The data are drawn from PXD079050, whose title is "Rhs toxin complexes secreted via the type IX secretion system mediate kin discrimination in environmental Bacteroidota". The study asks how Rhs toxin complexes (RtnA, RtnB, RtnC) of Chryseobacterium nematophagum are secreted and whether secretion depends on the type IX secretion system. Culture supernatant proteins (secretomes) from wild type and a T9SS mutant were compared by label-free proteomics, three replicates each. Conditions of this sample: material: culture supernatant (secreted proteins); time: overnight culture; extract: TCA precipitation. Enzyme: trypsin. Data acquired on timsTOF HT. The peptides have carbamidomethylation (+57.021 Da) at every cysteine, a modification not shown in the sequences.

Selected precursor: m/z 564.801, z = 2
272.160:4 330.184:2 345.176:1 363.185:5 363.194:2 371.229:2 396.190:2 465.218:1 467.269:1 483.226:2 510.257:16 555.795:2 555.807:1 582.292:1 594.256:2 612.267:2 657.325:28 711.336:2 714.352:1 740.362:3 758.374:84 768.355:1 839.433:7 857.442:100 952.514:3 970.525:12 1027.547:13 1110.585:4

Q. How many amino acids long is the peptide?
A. Residue count: 10.

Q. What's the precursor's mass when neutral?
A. The calculation (m/z − 1.00728) × 2 returns 1127.587 Da.

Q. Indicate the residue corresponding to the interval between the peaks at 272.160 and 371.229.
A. Subtraction gives 99.069, which matches the residue mass of valine (V) (99.068).

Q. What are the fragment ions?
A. y3 +SEK 363.185 | y4 +F 510.257 | y5 +F 657.325 | y6 +T 758.374 | y7 +V 857.442 | y8 +I 970.525 | y9 +G 1027.547 | b3 +TGI 272.160 | b4 +V 371.229 | y3-H2O 345.176 | y6-H2O 740.362 | y7-H2O 839.433 | y8-H2O 952.514 | precursor-H2O++ 555.795 | int. TFF 396.190 | int. TFFS 483.226

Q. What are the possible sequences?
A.
1. TGIVTFFSEK: 99%

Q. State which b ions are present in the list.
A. b3 and b4.